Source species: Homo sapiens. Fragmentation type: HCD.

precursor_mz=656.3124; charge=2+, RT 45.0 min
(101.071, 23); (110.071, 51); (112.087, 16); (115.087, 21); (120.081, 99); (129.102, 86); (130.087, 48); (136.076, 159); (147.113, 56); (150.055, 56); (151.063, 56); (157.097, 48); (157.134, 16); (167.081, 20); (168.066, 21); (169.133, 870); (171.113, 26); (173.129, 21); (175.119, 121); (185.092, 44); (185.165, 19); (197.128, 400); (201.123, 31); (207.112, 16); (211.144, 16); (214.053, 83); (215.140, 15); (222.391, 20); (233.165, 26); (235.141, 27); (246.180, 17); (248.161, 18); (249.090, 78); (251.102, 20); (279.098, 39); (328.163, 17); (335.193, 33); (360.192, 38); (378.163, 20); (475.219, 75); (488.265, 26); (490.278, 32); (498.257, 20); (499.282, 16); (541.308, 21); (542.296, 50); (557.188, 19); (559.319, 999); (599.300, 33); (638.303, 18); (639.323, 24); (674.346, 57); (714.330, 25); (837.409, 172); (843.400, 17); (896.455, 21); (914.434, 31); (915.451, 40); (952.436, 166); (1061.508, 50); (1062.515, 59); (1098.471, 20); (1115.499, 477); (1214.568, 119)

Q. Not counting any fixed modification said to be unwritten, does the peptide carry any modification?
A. None.

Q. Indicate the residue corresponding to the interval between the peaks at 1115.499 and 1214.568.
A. The distance between the peaks is 99.069, which fits the residue mass of valine (V), 99.068.

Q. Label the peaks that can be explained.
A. 175.119 y1; 559.319 y5; 674.346 y6; 837.409 y7; 952.436 y8; 1115.499 y9; 1214.568 y10; 197.128 b2; 360.192 b3; 475.219 b4; 541.308 y5-H2O; 542.296 y5-NH3; 1098.471 y9-NH3; 169.133 a2; 157.097 internal PS-CO; 167.081 internal PS-H2O; 173.129 internal SL-CO; 185.092 internal PS; 201.123 internal SL; 251.102 internal YD-CO; 279.098 internal YD; 378.163 internal VYD; 557.188 internal YDYD; 112.087 imm(R-NH3); 136.076 imm(Y)

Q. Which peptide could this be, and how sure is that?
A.
1. PVYDYDPSSLR (confident, 99%)

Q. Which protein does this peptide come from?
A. Secreted phosphoprotein 24 (SPP2, Q13103), residues 31 to 41.

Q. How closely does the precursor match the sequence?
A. We calculate m/z 656.3144, so the error is -3.1 ppm.

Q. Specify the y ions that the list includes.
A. y1, y5, y6, y7, y8, y9 and y10.

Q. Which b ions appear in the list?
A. b2, b3 and b4.